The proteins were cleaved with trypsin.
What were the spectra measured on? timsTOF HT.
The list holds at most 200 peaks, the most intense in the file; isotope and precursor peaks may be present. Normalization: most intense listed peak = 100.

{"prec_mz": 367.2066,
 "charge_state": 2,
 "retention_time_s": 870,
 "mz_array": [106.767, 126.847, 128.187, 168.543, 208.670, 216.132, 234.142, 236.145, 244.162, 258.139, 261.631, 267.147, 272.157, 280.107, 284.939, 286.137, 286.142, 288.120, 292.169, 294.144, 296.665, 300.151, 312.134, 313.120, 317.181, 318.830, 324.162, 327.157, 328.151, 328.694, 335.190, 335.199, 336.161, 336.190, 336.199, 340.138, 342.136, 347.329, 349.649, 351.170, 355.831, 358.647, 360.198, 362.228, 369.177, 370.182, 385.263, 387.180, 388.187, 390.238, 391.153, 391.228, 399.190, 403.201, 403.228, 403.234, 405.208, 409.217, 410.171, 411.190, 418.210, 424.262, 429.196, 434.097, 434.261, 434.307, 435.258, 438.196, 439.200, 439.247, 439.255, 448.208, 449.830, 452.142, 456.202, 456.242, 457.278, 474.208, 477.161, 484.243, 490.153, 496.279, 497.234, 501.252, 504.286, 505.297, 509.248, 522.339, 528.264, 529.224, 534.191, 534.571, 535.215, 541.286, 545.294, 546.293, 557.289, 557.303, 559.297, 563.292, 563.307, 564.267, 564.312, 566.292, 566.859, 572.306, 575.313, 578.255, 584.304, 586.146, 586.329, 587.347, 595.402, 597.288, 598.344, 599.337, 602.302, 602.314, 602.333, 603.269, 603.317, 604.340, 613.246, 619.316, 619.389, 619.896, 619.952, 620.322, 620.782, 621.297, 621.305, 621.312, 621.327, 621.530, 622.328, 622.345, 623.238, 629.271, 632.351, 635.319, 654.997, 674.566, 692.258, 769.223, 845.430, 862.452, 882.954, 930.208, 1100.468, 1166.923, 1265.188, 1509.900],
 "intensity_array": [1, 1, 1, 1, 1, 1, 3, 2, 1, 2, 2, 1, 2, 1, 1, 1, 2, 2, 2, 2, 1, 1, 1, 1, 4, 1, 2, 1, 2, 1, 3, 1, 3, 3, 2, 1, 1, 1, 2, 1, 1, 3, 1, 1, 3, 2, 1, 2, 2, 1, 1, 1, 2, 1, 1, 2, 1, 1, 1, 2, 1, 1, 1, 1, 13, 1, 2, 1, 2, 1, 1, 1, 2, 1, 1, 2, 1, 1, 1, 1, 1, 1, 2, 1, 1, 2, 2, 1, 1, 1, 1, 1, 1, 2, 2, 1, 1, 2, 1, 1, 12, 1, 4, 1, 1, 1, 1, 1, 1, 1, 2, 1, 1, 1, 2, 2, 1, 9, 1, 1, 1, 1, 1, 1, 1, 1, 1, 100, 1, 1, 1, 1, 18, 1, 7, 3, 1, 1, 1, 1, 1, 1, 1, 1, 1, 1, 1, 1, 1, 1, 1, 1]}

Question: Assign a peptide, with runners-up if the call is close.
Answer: LGEVTSK - firm, 98%

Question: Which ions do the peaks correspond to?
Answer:
y2-H2O	216.132
y2	234.142
a3	272.157
int GEV	286.137
b3	300.151
y3-H2O	317.181
y3	335.190
y4	434.261
y5-H2O	545.294
y5-H2O M+1	546.293
y5	563.307
y5 M+1	564.312
y6-H2O	602.314
y6-H2O M+1	603.317
y6	620.322

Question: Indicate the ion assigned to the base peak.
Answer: The identity of the m/z 620.322 peak is y6: the last 6 residues (GEVTSK), charge 1+.

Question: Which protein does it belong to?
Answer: Elongation factor 2 (NEF87_001175, A0ABY6HN09), residues 422 to 428.